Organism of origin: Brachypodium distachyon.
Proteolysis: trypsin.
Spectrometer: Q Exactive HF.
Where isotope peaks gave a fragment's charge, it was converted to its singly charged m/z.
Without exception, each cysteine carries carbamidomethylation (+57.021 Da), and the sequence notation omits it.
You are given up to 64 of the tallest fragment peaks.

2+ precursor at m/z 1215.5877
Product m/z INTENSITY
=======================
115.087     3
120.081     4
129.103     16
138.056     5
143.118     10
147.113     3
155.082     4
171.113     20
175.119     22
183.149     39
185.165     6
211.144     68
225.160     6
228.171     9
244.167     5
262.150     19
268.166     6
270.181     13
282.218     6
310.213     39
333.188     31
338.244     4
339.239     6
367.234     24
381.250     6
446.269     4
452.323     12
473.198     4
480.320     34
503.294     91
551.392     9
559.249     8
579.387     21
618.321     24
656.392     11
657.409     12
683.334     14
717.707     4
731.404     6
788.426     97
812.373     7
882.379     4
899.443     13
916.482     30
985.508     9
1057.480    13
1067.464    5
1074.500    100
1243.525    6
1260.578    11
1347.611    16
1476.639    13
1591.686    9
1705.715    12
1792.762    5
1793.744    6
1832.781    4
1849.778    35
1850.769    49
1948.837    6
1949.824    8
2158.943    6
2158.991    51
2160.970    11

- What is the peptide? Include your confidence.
  GLVPLVGSNDESWCQGLDGLASR, confident

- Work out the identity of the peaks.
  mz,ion
143.12,a2
171.11,b2
175.12,y1
183.15,internal PL-28
211.14,internal PL
262.15,y2
270.18,b3
310.21,internal LVP
333.19,y3
339.24,a4
367.23,b4
446.27,y4
452.32,a5
480.32,b5
503.29,y5
551.39,a6
579.39,b6
618.32,y6
731.40,y7
788.43,y8
916.48,y9